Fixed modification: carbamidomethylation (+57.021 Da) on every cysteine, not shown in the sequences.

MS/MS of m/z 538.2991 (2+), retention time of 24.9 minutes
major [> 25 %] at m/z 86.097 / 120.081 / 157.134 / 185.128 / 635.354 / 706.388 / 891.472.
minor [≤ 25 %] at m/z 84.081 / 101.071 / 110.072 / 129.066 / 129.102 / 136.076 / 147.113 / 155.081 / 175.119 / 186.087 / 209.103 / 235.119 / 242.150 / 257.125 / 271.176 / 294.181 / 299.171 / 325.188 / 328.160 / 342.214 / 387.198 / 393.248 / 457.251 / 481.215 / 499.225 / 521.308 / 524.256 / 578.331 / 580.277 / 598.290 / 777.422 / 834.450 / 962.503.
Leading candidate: LAGGAAGGGAVFK - 0.99
Formula: C48H78N14O14; Calculated mass: 1074.5822 Da; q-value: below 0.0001; Taxon: Sordaria macrospora; Residues the ladder does not order: G9-A10
Peaks accounted for: imm K-NH3 (84.081) | imm L/I (86.097) | internal-AG-CO (101.071) | imm F (120.081) | internal-AG (129.066) | y1-H2O (129.102) | y1 (147.113) | a2 (157.134) | b2 (185.128) | internal-AGG (186.087) | b3 (242.150) | internal-AGGA (257.125) | a4 (271.176) | y2 (294.181) | b4 (299.171) | y3 (393.248) | y5 (521.308) | y6 (578.331) | y7 (635.354) | y8 (706.388) | y9 (777.422) | y10 (834.450) | y11 (891.472) | y12 (962.503)

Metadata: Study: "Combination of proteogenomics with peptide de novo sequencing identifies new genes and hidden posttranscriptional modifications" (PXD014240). This sample is of Sordaria macrospora origin. The proteins had been digested by trypsin.